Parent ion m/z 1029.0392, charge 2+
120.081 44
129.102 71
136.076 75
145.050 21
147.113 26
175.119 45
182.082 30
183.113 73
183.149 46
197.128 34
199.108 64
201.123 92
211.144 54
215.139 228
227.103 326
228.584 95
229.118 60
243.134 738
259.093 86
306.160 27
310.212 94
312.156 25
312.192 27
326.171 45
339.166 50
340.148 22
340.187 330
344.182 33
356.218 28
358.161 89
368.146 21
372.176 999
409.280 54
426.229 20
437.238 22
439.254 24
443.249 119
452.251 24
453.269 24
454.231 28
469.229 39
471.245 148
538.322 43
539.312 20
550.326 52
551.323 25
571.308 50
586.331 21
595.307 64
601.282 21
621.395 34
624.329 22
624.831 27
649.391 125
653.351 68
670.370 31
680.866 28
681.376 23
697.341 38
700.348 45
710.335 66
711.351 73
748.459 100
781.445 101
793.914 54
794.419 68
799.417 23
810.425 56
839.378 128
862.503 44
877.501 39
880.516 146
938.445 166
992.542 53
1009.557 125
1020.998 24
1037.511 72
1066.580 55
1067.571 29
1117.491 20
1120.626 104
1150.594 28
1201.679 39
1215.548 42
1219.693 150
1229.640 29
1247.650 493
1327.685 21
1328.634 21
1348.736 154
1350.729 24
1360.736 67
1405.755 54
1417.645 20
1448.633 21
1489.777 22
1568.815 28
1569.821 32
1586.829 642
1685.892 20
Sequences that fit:
1) IEEVPELPLVVEDKVEGY - very strong, 99%
Molecular formula: C94H149N19O32; Explained intensity: 72%; Bonds covered: 14 of 17; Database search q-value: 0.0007; From protein: Large ribosomal subunit protein uL4 (RPL4, P36578); Observed mass: 2056.064 Da; Order not fixed by the main ion series: I1-E2, K14-V15, E16-G17
Ions assigned: y1 +Y (182.082), y3 +EG (368.146), y5 +KV (595.307), y6 +D (710.335), y7 +E (839.378), y8 +V (938.445), y9 +V (1037.511), y10 +L (1150.594), y11 +P (1247.650), y11^2 (624.329), y12 +L (1360.736), y12^2 (680.866), y13 +E (1489.777), y14 +P (1586.829), y14^2 (793.914), y15 +V (1685.892), b2 +IE (243.134), b3 +E (372.176), b4 +V (471.245), b6 +PE (697.341), b7 +L (810.425), y11-H2O (1229.640), y14-H2O (1568.815), a2 (215.139), a3 (344.182), a4 (443.249), internal-LP-CO (183.149), internal-VP (197.128), internal-PE-CO (199.108), internal-EV-CO (201.123), internal-LP (211.144), internal-PE (227.103), internal-EV (229.118), internal-EE (259.093), internal-PLV (310.212), internal-EVP (326.171), internal-EEV-H2O (340.148), internal-PEL (340.187), internal-EEV (358.161), internal-PLVV (409.280), internal-PELP (437.238), internal-VPEL (439.254), internal-ELPL (453.269), internal-PLVVE (538.322), internal-PELPL (550.326), internal-PELPLV (649.391), internal-PLVVED (653.351), Y immonium (136.076), y11^2 13C (624.831), y14^2 13C (794.419), y14-H2O 13C (1569.821)

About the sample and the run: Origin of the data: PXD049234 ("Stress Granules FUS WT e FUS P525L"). Sample source (organism): Homo sapiens. The sample: material: stress granule immunoprecipitate; genotype: FUS P525L; treatment: anti-GFP pull-down (GFP-G3BP1); stress: sodium arsenite 0.5 mM. The protease used was trypsin. Setup: Orbitrap Exploris 480, HCD.